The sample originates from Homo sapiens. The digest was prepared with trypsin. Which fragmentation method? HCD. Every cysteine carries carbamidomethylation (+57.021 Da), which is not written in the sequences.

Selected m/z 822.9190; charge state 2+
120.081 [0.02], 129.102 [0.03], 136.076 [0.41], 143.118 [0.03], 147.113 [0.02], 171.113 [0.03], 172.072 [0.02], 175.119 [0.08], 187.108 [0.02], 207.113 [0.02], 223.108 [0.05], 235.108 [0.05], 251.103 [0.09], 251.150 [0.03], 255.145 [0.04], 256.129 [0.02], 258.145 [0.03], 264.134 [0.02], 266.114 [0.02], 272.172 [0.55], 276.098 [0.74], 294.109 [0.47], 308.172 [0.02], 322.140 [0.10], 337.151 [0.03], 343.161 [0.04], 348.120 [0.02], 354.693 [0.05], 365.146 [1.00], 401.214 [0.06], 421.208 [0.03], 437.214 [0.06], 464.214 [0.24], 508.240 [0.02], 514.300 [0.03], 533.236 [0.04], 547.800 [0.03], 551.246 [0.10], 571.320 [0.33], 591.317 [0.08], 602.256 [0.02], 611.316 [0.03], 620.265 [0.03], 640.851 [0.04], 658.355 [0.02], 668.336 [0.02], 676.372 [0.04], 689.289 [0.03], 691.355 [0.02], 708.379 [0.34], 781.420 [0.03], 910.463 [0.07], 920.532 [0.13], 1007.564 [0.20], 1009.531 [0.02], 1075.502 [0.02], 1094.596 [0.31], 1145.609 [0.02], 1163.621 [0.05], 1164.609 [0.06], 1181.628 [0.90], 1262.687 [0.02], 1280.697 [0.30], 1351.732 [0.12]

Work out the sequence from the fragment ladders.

The precursor's neutral mass is 1643.823 Da, given m/z 822.9190 and charge 2+.

y-ion series, C-terminus onward, starting at 19.018 (water plus a proton):
y1 175.119: +156.101 = R
y2 272.172: +97.053 = P
y3 401.214: +129.042 = E
y4 514.300: +113.086 = L/I
y5 571.320: +57.020 = G
y6 708.379: +137.059 = H
y8 920.532: +212.153 = possibly L/I + V
y9 1007.564: +87.032 = S
y10 1094.596: +87.032 = S
y11 1181.628: +87.032 = S
y12 1280.697: +99.069 = V
y13 1351.732: +71.035 = A
Delta mass, final y ion to intact peptide (MH+): 293.10 = unidentified residues

The b series is read from the N-terminus and starts from a proton (1.007):
b ion 294.109: +293.102 = unidentified residues
b ion 365.146: +71.037 = A
b ion 464.214: +99.068 = V
b ion 551.246: +87.032 = S

What the steps support is <293.102>AVSSS<212.153>HGLEPR; they leave the rest open. Read L as L or I.

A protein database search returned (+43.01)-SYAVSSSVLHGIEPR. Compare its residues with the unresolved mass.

- (+43.01)-SY: calculated 293.101, observed 293.102
- VL: calculated 212.152, observed 212.153
The whole peptide comes to 1643.827 Da, against 1643.823 measured.

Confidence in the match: confident, 99%
Fragment annotation: 136.076 Imm-Y, 143.118 internal-AV-CO, 171.113 internal-AV, 175.119 y1, 187.108 internal-VS, 207.113 internal-YA-CO, 235.108 internal-YA, 251.150 internal-LH, 255.145 y2-NH3, 258.145 internal-AVS, 266.114 a2, 272.172 y2, 276.098 b2-H2O, 294.109 b2, 308.172 internal-LHG, 337.151 a3, 365.146 b3, 401.214 y3, 421.208 internal-YAVS, 437.214 internal-HGIE, 464.214 b4, 514.300 y4, 533.236 b5-H2O, 547.800 y10++, 551.246 b5, 571.320 y5, 591.317 y11++, 620.265 b6-H2O, 640.851 y12++, 676.372 y13++, 691.355 y6-NH3, 708.379 y6, 920.532 y8, 1007.564 y9, 1094.596 y10, 1163.621 y11-H2O, 1164.609 y11-NH3, 1181.628 y11, 1262.687 y12-H2O, 1280.697 y12, 1351.732 y13